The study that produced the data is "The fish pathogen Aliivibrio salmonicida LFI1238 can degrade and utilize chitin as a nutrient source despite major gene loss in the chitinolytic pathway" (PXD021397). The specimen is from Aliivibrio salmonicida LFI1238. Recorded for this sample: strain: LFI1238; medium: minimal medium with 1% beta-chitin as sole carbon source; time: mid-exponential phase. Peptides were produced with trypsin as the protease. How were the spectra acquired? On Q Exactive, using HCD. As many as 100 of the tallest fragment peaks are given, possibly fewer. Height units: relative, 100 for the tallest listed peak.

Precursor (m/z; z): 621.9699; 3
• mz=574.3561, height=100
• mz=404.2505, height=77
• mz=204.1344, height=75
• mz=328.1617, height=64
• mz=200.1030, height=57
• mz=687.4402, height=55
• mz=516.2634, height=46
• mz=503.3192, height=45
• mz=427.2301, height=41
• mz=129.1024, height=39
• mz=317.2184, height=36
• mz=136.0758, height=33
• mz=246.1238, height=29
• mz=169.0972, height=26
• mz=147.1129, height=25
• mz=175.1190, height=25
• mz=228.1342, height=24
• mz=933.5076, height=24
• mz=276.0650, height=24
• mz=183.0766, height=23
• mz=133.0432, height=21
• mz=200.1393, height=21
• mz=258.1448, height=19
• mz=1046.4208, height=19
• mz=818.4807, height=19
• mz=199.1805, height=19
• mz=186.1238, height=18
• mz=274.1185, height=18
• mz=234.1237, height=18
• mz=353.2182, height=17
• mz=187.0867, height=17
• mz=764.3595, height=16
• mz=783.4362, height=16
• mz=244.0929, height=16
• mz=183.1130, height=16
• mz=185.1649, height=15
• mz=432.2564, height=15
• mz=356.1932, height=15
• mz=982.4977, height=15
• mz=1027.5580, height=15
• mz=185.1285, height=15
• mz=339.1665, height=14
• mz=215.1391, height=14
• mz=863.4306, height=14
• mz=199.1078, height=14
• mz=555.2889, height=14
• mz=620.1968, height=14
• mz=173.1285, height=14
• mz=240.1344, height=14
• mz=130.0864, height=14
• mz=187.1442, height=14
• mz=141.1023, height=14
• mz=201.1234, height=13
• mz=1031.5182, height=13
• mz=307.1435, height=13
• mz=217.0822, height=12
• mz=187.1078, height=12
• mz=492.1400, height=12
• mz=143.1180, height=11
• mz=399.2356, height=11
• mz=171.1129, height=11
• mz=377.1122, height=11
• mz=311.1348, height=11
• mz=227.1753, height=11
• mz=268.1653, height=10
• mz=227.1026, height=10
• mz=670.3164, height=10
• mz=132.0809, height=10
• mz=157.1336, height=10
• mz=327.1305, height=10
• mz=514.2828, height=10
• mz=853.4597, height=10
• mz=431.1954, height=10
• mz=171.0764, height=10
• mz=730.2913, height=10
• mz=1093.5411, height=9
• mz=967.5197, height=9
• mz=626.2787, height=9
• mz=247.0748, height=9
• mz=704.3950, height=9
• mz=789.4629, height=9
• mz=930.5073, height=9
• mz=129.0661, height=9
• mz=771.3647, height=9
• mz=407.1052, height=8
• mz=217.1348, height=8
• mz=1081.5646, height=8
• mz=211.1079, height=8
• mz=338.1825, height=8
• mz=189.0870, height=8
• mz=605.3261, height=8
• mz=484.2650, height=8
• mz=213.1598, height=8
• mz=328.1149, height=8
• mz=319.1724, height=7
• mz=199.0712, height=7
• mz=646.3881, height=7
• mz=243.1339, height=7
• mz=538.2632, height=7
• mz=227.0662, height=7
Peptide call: AQQVQDTC[Carbamidomethyl]DMLAVSIGK 99%
Molecular formula: C76H130N22O28S2; Explained intensity: 62%; From protein: Transaldolase (tal, B6ERE2); Order not shown by the fragments: A1-Q2
Fragment annotation: 129.1024 -> y1-H2O+; 130.0864 -> y1-NH3+; 133.0432 -> immonium C(cam); 143.1180 -> internal AV-CO; 147.1129 -> y1+; 157.1336 -> internal LA-CO; 171.1129 -> internal AV; 173.1285 -> internal SI-CO; 183.0766 -> b2-NH3+; 183.1130 -> internal SI-H2O; 185.1285 -> internal LA; 186.1238 -> y2-H2O+; 187.1078 -> y2-NH3+; 189.0870 -> internal DT-CO; 199.0712 -> internal DT-H2O; 200.1030 -> b2+; 200.1393 -> internal QV-CO; 201.1234 -> internal SI; 204.1344 -> y2+; 217.0822 -> internal DT; 228.1342 -> internal QV; 240.1344 -> internal AVS-H2O; 244.0929 -> internal QD; 247.0748 -> internal DM; 258.1448 -> internal AVS; 276.0650 -> internal C[Carbamidomethyl]D; 311.1348 -> b3-NH3+; 317.2184 -> y3+; 328.1617 -> b3+; 356.1932 -> internal QQV; 377.1122 -> internal DTC[Carbamidomethyl]; 399.2356 -> a4+; 404.2505 -> y4+; 407.1052 -> internal C[Carbamidomethyl]DM; 427.2301 -> b4+; 431.1954 -> internal DMLA; 492.1400 -> internal DTC[Carbamidomethyl]D; 503.3192 -> y5+; 538.2632 -> b5-NH3+; 555.2889 -> b5+; 574.3561 -> y6+; 670.3164 -> b6+; 687.4402 -> y7+; 771.3647 -> b7+; 818.4807 -> y8+; 933.5076 -> y9+; 1046.4208 -> b9+; 1093.5411 -> y10+